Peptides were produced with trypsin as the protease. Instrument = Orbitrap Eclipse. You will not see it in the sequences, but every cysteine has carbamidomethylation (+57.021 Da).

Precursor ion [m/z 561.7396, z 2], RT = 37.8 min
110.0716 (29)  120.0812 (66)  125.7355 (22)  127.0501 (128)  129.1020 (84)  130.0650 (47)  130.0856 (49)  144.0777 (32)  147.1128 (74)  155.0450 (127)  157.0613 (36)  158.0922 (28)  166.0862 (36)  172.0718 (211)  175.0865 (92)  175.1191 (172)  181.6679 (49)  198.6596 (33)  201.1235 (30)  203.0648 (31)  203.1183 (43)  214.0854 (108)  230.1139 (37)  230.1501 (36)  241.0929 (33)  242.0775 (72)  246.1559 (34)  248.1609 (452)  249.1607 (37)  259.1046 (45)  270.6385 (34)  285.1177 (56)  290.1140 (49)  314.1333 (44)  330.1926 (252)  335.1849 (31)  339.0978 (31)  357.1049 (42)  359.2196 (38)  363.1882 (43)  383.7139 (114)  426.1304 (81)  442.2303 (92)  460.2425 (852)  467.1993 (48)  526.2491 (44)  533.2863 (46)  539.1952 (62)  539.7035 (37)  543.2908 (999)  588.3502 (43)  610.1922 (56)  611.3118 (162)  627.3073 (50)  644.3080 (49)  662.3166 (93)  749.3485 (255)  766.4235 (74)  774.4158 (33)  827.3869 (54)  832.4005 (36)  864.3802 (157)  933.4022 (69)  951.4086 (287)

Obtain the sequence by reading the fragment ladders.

In neutral form, the 2+ precursor at m/z 561.7396 has a mass of 1121.465 Da.

Stepping through the y ions from the C-terminus, beginning from water plus a proton (19.018):
y1 147.1128: +128.0950 = K
y2 248.1609: +101.0481 = T
y3 363.1882: +115.0273 = D
y4 460.2425: +97.0543 = P
y(n) 662.3166: +202.0741 = perhaps A + M, or D + S (order unknown)
y(n) 749.3485: +87.0319 = S
y(n) 864.3802: +115.0317 = D
y(n) 951.4086: +87.0284 = S
Last y -> MH+ (whole peptide): 171.06 = perhaps G + N (order unknown)

b series, read from the N-terminus, starting from a proton (1.007):
b2 172.0718: +171.0645 = perhaps G + N (order unknown)
b3 259.1046: +87.0328 = S

So far the sequence reads [171.0645 Da]SDS[202.0741 Da]PDTK, with masses in place of the unread parts.

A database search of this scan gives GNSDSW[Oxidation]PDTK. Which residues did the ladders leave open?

171.0645 = GN (calculated 171.064)
202.0741 = W[Oxidation] (calculated 202.074)
Whole peptide: calculated 1121.463 Da, measured 1121.465.

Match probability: 0.90
Peaks accounted for: 460.2425 y4+ | 248.1609 y2+ | 951.4086 y8+ | 749.3485 y6+ | 172.0718 b2+ | 864.3802 y7+ | 155.0450 b2-NH3+ | 662.3166 y5+ | 442.2303 y4-H2O+ | 129.1020 y1-H2O+ | 147.1128 y1+ | 242.0775 b3-NH3+ | 933.4022 y8-H2O+ | 644.3080 y5-H2O+ | 130.0856 y1-NH3+ | 290.1140 int SW[Oxidation] | 467.1993 y8-H2O++ | 259.1046 b3+ | 314.1333 int PDT | 363.1882 y3+ | 357.1049 b4-NH3+ | 230.1501 y2-H2O+ | 241.0929 b3-H2O+ | 144.0777 a2+ | 203.0648 int SD